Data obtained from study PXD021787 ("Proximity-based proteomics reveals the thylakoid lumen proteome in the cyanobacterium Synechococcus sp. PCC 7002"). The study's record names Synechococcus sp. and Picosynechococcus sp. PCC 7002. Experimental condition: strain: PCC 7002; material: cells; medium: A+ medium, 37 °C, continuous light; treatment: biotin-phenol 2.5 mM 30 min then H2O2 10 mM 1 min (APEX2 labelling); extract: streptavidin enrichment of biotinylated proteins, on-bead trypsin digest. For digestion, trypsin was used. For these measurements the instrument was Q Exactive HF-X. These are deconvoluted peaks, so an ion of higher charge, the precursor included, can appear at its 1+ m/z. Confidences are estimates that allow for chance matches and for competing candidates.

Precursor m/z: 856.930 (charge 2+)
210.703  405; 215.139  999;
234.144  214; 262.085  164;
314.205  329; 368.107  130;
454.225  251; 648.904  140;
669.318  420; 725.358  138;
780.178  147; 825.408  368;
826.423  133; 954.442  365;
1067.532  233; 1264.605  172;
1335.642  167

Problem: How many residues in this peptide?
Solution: Residue count: 16.

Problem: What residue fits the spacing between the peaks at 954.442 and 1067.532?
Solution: The step is 113.090; leucine or isoleucine (L/I) has residue mass 113.084 and matches it.

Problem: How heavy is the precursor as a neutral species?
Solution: 1711.845 Da, which is the difference m/z − 1.00728 multiplied by 2.

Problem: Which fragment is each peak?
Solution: 234.14 y2, 454.23 y4, 669.32 y6, 825.41 y8, 954.44 y9, 1067.53 y10, 215.14 b2, 314.21 b3, 1264.61 y12-64, 1335.64 y13-64, 262.09 int. NM[+15.9949]

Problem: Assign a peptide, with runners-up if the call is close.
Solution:
- TLVANM[+15.9949]IEGVSQGYSK (prob. 99%)

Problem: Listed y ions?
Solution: y2, y4, y6, y8, y9 and y10.

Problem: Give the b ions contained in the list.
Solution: b2 and b3.

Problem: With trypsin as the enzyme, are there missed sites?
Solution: None were missed.